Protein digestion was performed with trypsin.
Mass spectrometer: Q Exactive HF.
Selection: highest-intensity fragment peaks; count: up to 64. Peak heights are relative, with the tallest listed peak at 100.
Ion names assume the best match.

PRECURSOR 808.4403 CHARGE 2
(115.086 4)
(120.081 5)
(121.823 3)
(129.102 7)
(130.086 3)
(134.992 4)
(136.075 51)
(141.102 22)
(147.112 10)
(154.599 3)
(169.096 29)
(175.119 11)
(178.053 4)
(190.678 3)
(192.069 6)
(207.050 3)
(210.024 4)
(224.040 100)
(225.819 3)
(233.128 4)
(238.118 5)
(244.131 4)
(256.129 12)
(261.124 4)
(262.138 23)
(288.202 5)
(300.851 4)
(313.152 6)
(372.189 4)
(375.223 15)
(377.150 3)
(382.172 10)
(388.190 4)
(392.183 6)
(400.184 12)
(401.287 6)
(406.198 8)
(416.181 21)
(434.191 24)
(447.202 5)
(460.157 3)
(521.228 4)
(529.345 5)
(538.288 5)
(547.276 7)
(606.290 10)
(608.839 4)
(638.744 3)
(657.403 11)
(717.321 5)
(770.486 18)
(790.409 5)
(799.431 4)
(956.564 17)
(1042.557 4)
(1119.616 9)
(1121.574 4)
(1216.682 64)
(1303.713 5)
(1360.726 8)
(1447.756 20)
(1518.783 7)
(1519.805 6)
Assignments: 1216.682 (y9) | 136.075 (immonium Y) | 169.096 (b2) | 141.102 (a2) | 1447.756 (y12) | 770.486 (y6) | 956.564 (y7) | 256.129 (b3) | 400.184 (b5) | 175.119 (y1) | 657.403 (y5) | 382.172 (b5-H2O) | 1119.616 (y8) | 1360.726 (y11) | 313.152 (b4) | 401.287 (y3) | 288.202 (y2) | 1303.713 (y10) | 529.345 (y4) | 447.202 (int(PYW)) | 238.118 (b3-H2O) | 799.431 (precursor-H2O++) | 261.124 (int(PY)) | 233.128 (int(PY-CO)) | 608.839 (y9++) | 372.189 (a5)
What it could be:
* PASGSPYWLQQILR, probability 90%
Modifications: none | Error: +8.8 ppm | Bonds covered: 12 of 13 | Order not shown by the fragments: P1-A2